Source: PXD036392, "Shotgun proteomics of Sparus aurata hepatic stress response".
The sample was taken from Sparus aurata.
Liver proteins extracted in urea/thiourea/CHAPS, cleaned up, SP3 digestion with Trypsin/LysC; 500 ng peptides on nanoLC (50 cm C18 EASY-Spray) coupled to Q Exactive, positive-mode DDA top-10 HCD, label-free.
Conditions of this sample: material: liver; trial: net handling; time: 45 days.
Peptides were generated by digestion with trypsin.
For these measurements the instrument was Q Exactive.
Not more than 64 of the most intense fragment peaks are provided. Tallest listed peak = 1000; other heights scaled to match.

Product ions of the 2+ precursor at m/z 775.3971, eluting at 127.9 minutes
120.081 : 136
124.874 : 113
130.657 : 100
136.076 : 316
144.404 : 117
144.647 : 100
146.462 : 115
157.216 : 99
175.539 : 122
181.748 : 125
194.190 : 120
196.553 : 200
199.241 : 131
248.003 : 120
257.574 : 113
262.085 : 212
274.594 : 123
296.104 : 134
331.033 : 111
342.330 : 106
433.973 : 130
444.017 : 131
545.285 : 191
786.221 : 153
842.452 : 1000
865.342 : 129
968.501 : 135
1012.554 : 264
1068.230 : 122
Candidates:
* TC[+57.0215]YLGLPSLPC[+57.0215]LR, probable
PTMs: carbamidomethylation on C2 and carbamidomethylation on C11
Elemental formula: C68H112N18O19S2
Theoretical neutral mass: 1548.7793 Da
Precursor mass error: +0.3 ppm
Share of listed intensity explained: 40%
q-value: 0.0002
Source protein: Coatomer subunit alpha (COPA, A0A671W9R9)
Residues: 966-978
Taxon: Sparus aurata
Measured neutral mass: 1548.780 Da
Peaks accounted for:
545.285  y4
842.452  y7 +PSL
1012.554  y9 +GL
262.085  b2 +TC[+57.0215]
136.076  imm(Y)